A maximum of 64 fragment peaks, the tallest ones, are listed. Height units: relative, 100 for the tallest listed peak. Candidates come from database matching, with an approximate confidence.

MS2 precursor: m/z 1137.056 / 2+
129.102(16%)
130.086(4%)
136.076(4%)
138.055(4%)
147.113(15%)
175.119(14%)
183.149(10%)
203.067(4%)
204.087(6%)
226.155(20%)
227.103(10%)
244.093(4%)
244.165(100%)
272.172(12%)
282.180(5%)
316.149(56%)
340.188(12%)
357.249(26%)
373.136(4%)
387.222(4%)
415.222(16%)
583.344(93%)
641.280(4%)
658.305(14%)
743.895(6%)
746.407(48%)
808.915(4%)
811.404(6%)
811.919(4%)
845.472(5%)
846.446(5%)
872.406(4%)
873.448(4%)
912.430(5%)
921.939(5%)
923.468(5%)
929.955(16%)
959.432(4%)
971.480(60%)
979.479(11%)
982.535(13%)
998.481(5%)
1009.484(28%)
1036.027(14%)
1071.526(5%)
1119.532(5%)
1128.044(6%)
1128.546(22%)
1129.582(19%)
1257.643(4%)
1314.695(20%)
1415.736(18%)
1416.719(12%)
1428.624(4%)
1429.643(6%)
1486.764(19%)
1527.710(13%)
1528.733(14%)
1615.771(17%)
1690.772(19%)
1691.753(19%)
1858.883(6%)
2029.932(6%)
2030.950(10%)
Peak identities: 147.113 y1 | 244.165 y2 | 357.249 y3 | 583.344 y5 | 746.407 y6 | 845.472 y7 | 982.535 y8 | 1129.582 y9 | 1257.643 y10 | 1314.695 y11 | 1415.736 y12 | 1486.764 y13 | 743.895 y13 2+ | 1858.883 y16 | 929.955 y16 2+ | 979.479 y17 2+ | 1036.027 y18 2+ | 203.067 b2 | 316.149 b3 | 415.222 b4 | 658.305 b6 | 959.432 b9 | 1428.624 b13 | 1527.710 b14 | 1690.772 b15 | 2029.932 b18 | 129.102 y1-H2O | 130.086 y1-NH3 | 226.155 y2-H2O | 641.280 b6-NH3 | 387.222 a4 | 1128.044 precursor-H2O 2+ | 1128.546 precursor-NH3 2+ | 227.103 int(PE) | 244.093 int(NE) | 340.188 int(PEL) | 373.136 int(NEE) | 136.076 Y immonium | 2030.950 b18 13C
Proposed peptide: SDLVNEEATGQFHVYPELPK [0.99]
Formula: C102H153N25O34
Bond coverage: 16 of 19
Order taken from the database: S1-D2, N5-E6, P16-E17

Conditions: Taxon: Homo sapiens. Experimental condition: material: colorectal tissue, microdissected cells (FFPE); clinical group: cancer. The peptides result from digestion with trypsin. Fragmentation used: HCD.